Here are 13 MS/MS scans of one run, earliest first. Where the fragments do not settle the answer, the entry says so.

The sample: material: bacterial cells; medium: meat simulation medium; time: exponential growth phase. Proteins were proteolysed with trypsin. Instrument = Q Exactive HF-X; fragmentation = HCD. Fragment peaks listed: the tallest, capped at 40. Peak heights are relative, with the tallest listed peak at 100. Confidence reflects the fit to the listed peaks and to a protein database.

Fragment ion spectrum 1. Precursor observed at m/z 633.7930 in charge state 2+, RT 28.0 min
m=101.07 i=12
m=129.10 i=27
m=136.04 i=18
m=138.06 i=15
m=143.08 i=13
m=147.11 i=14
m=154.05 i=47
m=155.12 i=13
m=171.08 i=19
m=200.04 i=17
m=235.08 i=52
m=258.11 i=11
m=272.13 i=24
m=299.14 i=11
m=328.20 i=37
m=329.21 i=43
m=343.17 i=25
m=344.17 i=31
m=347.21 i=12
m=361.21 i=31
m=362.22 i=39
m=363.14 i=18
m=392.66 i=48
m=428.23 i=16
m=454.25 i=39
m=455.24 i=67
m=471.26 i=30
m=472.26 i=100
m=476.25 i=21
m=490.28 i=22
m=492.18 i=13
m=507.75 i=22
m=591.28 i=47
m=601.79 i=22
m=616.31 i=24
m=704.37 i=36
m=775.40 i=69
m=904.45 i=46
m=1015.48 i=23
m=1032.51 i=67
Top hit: SM(ox)QEAIDETAR - very strong
Precursor mass error: +12.4 ppm
Interpreted peaks:
101.07,Q immonium
171.08,b2-CH4SO
235.08,b2
299.14,b3-CH4SO
347.21,y3
363.14,b3
476.25,y4
492.18,b4
507.75,y9-H2O++
591.28,y5
601.79,precursor-CH4SO++
704.37,y6
775.40,y7
904.45,y8
1015.48,y9-NH3
1032.51,y9

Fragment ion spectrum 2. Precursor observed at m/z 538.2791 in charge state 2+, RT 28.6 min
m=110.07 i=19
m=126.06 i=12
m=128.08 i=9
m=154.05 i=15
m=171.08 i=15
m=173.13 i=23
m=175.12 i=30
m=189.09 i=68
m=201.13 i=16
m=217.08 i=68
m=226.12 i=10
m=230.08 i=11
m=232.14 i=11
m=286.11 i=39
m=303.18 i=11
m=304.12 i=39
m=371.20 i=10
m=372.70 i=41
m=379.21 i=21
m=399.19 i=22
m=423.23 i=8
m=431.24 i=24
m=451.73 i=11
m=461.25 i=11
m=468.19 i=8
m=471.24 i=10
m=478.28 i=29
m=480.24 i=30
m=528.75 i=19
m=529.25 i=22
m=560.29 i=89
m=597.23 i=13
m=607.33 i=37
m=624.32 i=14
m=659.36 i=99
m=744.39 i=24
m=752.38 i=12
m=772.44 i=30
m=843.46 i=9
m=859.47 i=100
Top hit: SESLVEQQR - very strong
Precursor mass error: +12.2 ppm
Interpreted peaks:
173.13,internal SL-CO
175.12,y1
189.09,a2
201.13,internal SL
217.08,b2
286.11,b3-H2O
303.18,y2
304.12,b3
399.19,b4-H2O
431.24,y3
560.29,y4
659.36,y5
772.44,y6
859.47,y7

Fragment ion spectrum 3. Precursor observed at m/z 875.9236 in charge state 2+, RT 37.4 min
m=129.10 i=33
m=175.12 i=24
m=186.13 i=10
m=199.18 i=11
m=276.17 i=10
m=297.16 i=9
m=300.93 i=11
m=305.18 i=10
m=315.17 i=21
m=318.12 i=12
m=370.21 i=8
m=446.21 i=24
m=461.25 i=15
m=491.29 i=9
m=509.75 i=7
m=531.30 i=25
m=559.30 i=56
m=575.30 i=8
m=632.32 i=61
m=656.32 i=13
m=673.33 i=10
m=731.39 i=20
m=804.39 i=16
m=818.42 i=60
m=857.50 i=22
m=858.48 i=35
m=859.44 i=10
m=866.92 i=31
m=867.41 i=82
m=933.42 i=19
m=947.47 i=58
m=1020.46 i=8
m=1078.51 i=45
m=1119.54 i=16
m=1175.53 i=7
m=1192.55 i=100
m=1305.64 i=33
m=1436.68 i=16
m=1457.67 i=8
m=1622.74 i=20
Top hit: KGEMINMESVGNGQTR - very strong
Precursor mass error: +10.8 ppm
Interpreted peaks:
175.12,y1
186.13,b2
276.17,y2
297.16,b3-H2O
315.17,b3
318.12,internal GEM
446.21,b4
461.25,y4
531.30,a5
559.30,b5
575.30,y5
632.32,y6
656.32,b6-NH3
731.39,y7
804.39,b7
818.42,y8
866.92,precursor-H2O++
867.41,precursor-NH3++
933.42,b8
947.47,y9
1020.46,b9
1078.51,y10
1119.54,b10
1175.53,y11-NH3
1192.55,y11
1305.64,y12
1436.68,y13
1457.67,b14-H2O
1622.74,y15

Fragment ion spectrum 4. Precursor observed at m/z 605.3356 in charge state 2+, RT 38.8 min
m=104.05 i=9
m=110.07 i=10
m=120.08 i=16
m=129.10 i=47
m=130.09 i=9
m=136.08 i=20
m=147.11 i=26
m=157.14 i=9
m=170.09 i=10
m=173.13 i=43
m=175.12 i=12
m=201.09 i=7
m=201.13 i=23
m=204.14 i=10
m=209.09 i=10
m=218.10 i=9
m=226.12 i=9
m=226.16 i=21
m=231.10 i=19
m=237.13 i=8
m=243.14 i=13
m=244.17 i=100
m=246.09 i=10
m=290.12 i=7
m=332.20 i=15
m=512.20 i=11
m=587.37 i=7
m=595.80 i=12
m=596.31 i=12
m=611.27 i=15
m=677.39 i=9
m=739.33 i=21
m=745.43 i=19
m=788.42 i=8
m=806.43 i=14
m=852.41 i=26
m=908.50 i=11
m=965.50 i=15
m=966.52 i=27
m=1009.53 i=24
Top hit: TVTYSATITPR - strong
Precursor mass error: +13.7 ppm
Interpreted peaks:
136.08,Y immonium
173.13,a2
175.12,y1
201.13,b2
587.37,y5
745.43,y7
908.50,y8
1009.53,y9
Further peaks fit a co-eluting peptide: NMEHVQIIPK (2+), giving y1 147.11, y2 244.17, b2 246.09, b4 512.20, b5 611.27, b6 739.33, b7 852.41, b8 965.50

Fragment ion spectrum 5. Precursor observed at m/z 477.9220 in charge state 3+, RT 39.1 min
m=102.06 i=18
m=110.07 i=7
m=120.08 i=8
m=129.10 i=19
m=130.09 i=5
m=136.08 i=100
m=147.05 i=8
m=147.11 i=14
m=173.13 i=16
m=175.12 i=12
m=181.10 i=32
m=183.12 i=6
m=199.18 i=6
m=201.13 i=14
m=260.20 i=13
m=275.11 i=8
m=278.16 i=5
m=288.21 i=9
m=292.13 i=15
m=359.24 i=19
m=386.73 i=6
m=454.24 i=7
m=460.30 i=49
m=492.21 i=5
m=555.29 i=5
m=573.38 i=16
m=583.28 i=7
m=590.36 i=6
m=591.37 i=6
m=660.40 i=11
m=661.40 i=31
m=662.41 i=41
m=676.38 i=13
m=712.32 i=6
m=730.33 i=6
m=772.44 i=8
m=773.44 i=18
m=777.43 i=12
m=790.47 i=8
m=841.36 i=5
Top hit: EVKDEEELTALR - very strong
Precursor mass error: +13.2 ppm
Interpreted peaks:
102.06,a1
175.12,y1
201.13,a2
288.21,y2
359.24,y3
454.24,b4-H2O
460.30,y4
573.38,y5
583.28,b5-H2O
712.32,b6-H2O
841.36,b7-H2O

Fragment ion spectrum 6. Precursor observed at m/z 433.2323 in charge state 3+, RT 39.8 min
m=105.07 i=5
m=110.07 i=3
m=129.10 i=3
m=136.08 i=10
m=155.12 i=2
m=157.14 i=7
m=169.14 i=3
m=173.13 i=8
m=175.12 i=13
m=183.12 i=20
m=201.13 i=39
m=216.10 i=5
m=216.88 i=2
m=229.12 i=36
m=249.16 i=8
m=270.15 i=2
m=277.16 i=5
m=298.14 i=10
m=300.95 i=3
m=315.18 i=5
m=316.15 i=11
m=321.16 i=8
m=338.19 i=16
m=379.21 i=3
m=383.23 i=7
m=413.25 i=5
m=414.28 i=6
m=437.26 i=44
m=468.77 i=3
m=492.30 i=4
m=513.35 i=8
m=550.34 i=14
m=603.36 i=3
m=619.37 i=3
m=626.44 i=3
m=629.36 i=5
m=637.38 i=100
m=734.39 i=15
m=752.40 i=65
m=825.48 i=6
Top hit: SQEQPVHIFGR - strong
Precursor mass error: +13.5 ppm
Interpreted peaks:
110.07,H immonium
175.12,y1
216.10,b2
315.18,y5++
379.21,y3
413.25,y7++
468.77,y8-NH3++
492.30,y4
629.36,y5
825.48,y7
Further peaks fit a co-eluting peptide: LDSLVYR (2+), giving b2 229.12, b3 316.15, y2 338.19, y3 437.26, y4 550.34, y5 637.38, y6 752.40

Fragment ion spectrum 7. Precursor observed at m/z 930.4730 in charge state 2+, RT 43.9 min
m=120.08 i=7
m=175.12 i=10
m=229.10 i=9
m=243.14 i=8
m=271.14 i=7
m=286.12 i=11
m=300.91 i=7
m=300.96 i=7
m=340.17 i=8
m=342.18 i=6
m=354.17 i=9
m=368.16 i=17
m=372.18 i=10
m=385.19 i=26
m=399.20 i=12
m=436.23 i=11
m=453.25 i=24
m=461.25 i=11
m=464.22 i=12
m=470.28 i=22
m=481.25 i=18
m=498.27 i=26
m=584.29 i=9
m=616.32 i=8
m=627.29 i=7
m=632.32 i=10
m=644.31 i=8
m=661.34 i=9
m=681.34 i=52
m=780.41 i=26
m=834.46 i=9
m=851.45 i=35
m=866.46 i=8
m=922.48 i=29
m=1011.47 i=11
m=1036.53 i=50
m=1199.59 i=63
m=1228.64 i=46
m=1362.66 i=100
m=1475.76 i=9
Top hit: VGNNIYYNAAVGYNTAR - strong
Precursor mass error: +18.9 ppm
Interpreted peaks:
175.12,y1
229.10,internal NN
271.14,b3
286.12,internal GNN
342.18,internal NNI
368.16,b4-NH3
385.19,b4
399.20,internal GNNI
461.25,y4
470.28,a5
481.25,b5-NH3
498.27,b5
644.31,b6-NH3
661.34,b6
681.34,y6
780.41,y7
851.45,y8
922.48,y9
1036.53,y10
1199.59,y11
1362.66,y12
1475.76,y13

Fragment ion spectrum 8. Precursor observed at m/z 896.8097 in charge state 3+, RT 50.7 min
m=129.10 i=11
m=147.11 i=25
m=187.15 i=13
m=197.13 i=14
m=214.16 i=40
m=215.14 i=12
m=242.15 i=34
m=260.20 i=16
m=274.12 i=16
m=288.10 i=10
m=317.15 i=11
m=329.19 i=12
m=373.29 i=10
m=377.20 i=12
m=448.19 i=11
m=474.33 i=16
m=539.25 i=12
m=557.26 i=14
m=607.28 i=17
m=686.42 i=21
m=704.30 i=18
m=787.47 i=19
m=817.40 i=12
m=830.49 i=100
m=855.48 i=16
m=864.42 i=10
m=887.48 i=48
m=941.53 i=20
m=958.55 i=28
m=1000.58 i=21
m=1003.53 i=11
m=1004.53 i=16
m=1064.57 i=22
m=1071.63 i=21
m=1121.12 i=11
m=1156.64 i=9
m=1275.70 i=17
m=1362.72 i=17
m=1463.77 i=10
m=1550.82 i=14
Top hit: MSSAAINEADLKDQTINVTPLVTEK - strong
Precursor mass error: +14.3 ppm
Interpreted peaks:
129.10,y1-H2O
147.11,y1
288.10,b3-H2O
317.15,internal SSAA
329.19,internal TIN
377.20,y3
448.19,b5
686.42,y6
787.47,y7
1000.58,y9
1064.57,y19++
1121.12,y20++
1156.64,y21++

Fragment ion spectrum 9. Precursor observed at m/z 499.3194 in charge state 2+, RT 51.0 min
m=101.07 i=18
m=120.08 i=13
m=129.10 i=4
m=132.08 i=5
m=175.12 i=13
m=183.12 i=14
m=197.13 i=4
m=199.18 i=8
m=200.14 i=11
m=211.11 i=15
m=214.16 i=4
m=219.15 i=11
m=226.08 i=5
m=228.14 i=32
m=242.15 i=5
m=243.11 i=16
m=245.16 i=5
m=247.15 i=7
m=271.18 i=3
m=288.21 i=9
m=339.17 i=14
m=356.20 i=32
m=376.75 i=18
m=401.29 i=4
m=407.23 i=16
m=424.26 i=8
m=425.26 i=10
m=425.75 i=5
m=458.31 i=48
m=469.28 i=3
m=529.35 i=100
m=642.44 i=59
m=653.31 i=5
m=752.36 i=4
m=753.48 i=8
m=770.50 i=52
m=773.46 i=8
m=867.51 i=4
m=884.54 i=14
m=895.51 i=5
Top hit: LNQLAGLLR - very strong
Precursor mass error: +16.3 ppm
Interpreted peaks:
101.07,Q immonium
175.12,y1
200.14,a2
211.11,b2-NH3
214.16,internal QL-CO
228.14,b2
242.15,internal QL
243.11,internal NQ
271.18,y2-NH3
288.21,y2
339.17,b3-NH3
356.20,b3
401.29,y3
458.31,y4
469.28,b4
529.35,y5
642.44,y6
753.48,y7-NH3
770.50,y7
867.51,y8-NH3
884.54,y8

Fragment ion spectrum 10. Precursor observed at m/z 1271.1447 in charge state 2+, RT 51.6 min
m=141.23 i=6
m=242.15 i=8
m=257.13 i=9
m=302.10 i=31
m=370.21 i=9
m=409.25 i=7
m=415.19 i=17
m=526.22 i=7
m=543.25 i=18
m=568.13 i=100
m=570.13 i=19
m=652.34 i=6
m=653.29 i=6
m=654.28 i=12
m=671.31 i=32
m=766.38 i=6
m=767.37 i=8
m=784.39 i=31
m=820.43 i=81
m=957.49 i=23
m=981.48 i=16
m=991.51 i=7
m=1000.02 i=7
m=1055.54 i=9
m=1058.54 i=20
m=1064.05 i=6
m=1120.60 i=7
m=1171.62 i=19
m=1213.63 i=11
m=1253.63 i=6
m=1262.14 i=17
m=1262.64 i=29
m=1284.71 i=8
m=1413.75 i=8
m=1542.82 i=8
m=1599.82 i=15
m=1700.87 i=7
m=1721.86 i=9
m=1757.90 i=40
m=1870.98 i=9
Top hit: DGELQQIGTGEEILTHPANEYVK - very strong
Precursor mass error: +13.9 ppm
Interpreted peaks:
242.15,internal LQ
257.13,internal QQ
302.10,b3
370.21,internal LQQ
409.25,y3
415.19,b4
526.22,b5-NH3
543.25,b5
652.34,y5
653.29,b6-H2O
654.28,b6-NH3
671.31,b6
766.38,b7-H2O
767.37,b7-NH3
784.39,b7
820.43,y7
957.49,y8
981.48,b10-H2O
991.51,y18-NH3++
1000.02,y18++
1055.54,y19-NH3++
1058.54,y9
1064.05,y19++
1120.60,y20++
1171.62,y10
1213.63,y22++
1262.14,precursor-H2O++
1262.64,precursor-NH3++
1284.71,y11
1413.75,y12
1599.82,y14
1700.87,y15
1721.86,b16
1757.90,y16
1870.98,y17

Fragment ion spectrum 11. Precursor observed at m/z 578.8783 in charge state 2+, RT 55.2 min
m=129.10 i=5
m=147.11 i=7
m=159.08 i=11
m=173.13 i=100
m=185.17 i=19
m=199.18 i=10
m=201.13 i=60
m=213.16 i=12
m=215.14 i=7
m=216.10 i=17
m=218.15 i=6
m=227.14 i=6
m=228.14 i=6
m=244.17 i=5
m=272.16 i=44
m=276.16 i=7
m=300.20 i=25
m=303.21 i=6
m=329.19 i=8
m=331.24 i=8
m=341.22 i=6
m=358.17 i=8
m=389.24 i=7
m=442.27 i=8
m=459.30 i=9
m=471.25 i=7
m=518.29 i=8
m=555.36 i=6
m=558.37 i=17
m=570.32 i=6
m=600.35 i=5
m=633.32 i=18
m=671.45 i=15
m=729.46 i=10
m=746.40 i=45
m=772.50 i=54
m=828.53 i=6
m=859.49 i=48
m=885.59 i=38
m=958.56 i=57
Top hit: TGIITIVQIAK - very strong
Precursor mass error: +16.7 ppm
Interpreted peaks:
129.10,y1-H2O
147.11,y1
159.08,b2
201.13,y2-NH3
218.15,y2
244.17,a3
272.16,b3
331.24,y3
341.22,internal IVQ
442.27,y4-NH3
459.30,y4
558.37,y5
671.45,y6
772.50,y7
885.59,y8

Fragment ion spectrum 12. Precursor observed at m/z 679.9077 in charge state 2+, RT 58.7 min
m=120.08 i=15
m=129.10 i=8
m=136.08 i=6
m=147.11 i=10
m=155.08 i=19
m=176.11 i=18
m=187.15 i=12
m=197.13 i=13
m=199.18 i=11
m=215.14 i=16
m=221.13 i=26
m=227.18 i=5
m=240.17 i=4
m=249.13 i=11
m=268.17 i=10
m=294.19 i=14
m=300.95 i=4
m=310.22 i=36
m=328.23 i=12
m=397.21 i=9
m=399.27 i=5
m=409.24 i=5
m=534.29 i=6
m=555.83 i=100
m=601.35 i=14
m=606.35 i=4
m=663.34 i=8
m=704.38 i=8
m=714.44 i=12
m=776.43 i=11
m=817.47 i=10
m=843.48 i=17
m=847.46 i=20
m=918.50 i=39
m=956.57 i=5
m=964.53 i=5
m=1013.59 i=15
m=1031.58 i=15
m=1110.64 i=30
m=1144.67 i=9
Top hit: ITLIAALENTATK - very strong
Precursor mass error: +14.1 ppm
Interpreted peaks:
129.10,y1-H2O
147.11,y1
187.15,a2
197.13,b2-H2O
215.14,b2
310.22,b3-H2O
328.23,b3
399.27,internal TLIA
534.29,y5
663.34,y6
776.43,y7
847.46,y8
918.50,y9
1031.58,y10
1144.67,y11

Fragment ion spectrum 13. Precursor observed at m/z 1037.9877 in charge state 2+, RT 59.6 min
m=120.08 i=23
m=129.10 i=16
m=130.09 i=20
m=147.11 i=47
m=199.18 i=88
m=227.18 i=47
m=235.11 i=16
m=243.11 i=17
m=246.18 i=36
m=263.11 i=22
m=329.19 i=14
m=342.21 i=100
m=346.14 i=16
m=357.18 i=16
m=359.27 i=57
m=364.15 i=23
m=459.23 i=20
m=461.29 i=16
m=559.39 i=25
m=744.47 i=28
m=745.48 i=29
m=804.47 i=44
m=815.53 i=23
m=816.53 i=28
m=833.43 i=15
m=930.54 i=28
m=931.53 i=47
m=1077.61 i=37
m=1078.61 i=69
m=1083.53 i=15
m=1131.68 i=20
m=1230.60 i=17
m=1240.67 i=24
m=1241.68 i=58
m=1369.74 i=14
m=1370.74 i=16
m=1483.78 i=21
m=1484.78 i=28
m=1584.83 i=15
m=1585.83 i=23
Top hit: GAAGGDESSLFAADLLDM(ox)YR - weak
Interpreted peaks:
120.08,F immonium
1083.53,y9
1230.60,y10